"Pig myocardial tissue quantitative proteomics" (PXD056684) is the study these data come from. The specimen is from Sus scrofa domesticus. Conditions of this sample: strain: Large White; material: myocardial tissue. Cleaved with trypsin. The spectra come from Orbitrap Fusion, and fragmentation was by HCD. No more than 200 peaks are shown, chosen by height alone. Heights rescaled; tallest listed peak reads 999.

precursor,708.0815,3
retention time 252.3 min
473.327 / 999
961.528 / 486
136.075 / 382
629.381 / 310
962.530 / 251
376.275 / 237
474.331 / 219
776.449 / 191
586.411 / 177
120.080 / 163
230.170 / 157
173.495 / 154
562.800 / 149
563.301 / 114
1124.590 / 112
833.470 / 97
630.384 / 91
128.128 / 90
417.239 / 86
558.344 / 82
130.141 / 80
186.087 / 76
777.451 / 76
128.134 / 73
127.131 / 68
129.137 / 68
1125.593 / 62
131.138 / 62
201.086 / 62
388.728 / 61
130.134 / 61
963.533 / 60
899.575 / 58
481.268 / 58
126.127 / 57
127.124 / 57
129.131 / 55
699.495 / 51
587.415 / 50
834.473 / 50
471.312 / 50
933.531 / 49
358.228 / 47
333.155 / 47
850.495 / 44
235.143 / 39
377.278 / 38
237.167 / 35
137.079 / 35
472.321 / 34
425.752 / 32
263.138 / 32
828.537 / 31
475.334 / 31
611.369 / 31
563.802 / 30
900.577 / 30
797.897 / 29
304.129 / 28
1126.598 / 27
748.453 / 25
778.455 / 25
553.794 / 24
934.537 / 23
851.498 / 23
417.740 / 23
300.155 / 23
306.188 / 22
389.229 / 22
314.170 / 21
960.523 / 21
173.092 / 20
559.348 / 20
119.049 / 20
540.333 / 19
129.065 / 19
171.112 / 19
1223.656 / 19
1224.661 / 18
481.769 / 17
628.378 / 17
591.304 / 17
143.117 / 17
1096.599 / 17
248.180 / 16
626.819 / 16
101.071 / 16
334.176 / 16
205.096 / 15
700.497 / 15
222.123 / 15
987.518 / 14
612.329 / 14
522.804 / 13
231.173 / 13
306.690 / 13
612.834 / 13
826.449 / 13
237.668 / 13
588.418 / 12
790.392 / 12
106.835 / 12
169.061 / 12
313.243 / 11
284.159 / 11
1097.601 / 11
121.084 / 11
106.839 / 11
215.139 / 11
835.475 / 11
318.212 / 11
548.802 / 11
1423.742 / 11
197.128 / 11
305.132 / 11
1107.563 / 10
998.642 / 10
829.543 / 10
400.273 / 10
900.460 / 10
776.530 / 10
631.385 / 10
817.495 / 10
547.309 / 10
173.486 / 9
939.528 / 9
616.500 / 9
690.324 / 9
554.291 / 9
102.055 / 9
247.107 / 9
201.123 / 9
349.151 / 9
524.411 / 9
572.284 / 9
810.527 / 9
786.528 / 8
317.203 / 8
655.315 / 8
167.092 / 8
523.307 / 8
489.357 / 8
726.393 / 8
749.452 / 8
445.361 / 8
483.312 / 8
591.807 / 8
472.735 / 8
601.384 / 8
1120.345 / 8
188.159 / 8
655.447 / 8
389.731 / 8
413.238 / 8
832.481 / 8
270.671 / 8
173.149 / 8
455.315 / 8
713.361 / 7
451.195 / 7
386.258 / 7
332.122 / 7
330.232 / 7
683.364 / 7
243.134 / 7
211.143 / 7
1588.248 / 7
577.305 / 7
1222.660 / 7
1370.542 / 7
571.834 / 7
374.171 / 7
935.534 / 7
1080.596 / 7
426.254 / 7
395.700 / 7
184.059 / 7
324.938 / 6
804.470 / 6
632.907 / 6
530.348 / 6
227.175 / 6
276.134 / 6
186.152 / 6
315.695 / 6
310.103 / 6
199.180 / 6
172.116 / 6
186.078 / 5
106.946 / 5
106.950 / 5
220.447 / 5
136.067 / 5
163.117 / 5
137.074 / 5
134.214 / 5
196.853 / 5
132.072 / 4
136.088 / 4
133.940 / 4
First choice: [TMT6plex]-QLSAFGQYVAEILPK[TMT6plex], 0.99
Chemical formula: C94[13C]8H162N20[15N]2O26
Calculated mass: 2121.2240 Da
Precursor error: -0.6 ppm
Bond coverage: 14 of 14
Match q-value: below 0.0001
Measured neutral mass: 2121.223 Da
Stretches of unproven order: none
Peak assignments: y1 376.275, y2 473.327, y2^2+ 237.167, y3 586.411, y4 699.495, y5 828.537, y6 899.575, y7 998.642, b1 358.228, b2 471.312, b3 558.344, b4 629.381, b5 776.449, b6 833.470, b7 961.528, b8 1124.590, b9 1223.656, b11 1423.742, y2-18 455.315, y5-18 810.527, b3-18 540.333, b4-18 611.369, b8-17 1107.563, a1 330.232, a3 530.348, a4 601.384, a5 748.453, a7 933.531, a8 1096.599, internal VA-28 143.117, internal VA 171.112, internal AE-28 173.092, internal GQ 186.087, internal IL-28 199.180, internal AE 201.086, internal LS 201.123, internal FG 205.096, internal LP 211.143, internal EI-28 215.139, internal IL 227.175, internal YV-28 235.143, internal EI 243.134, internal YV 263.138, internal AFG 276.134, internal VAE 300.155, internal AEI 314.170, internal FGQ 333.155, internal YVA 334.176, internal GQY 349.151, internal VAEI 413.238, immonium Q 101.071, immonium E 102.055, immonium F 120.080, immonium Y 136.075, whole tag 230.170, reporter ion 126.127, reporter ion 127.124, reporter ion 127.131, reporter ion 128.128, reporter ion 128.134, reporter ion 129.131, reporter ion 129.137, reporter ion 130.134, reporter ion 130.141, reporter ion 131.138, immonium F M+1 121.084, immonium Y M+1 137.079, internal VA M+1 172.116, whole tag M+1 231.173, y2^2+ M+1 237.668, y1 M+1 377.278, y2 M+1 474.331, y2 M+2 475.334, b3 M+1 559.348, y3 M+1 587.415, y3 M+2 588.418, b4 M+1 630.384, b4 M+2 631.385, y4 M+1 700.497, a5 M+1 749.452, b5 M+1 777.451, b5 M+2 778.455, y5 M+1 829.543, b6 M+1 834.473, b6 M+2 835.475, y6 M+1 900.577, a7 M+1 934.537, a7 M+2 935.534, b7 M+1 962.530, b7 M+2 963.533, a8 M+1 1097.601, b8 M+1 1125.593, b8 M+2 1126.598, b9 M+1 1224.661